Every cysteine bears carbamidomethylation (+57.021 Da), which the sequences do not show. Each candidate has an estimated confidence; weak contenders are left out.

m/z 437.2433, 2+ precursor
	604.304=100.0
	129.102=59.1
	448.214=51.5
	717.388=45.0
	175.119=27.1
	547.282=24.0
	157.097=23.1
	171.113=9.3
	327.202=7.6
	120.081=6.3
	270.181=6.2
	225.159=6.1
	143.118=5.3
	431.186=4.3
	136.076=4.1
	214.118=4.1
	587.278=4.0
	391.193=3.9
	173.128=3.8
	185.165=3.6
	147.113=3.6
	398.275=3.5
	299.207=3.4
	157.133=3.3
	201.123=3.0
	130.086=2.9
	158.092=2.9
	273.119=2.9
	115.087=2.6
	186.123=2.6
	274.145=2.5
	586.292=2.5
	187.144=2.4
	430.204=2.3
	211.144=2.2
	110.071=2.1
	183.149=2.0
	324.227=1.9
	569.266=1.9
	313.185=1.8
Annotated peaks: a2 = 129.102; internal-LG-CO = 143.118; b2 = 157.097; y1-NH3 = 158.092; internal-LG = 171.113; y1 = 175.119; internal-GVG = 214.118; b3 = 270.181; y2-NH3 = 273.119; y5^2 = 274.145; a4 = 299.207; b4 = 327.202; y3 = 391.193; y4-H2O = 430.204; y4-NH3 = 431.186; y4 = 448.214; y5 = 547.282; y6-H2O = 586.292; y6-NH3 = 587.278; y6 = 604.304; y7 = 717.388
Likeliest peptide: GVLGVGTN(deam)R
Assignment confidence: 0.99
Modifications: deamidation on N8; Molecular formula: C36H64N12O13; Monoisotopic mass: 872.4716 Da; Intensity explained: 87%; Bonds covered: 6 of 8; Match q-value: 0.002; Precursor neutral mass: 872.472 Da; Stretches of unproven order: G1-V2, T7-N8

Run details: Recorded for this sample: organism: Homo sapiens; material: ancient dental calculus; protein fraction: insoluble (GuHCl). Protein cleavage by trypsin.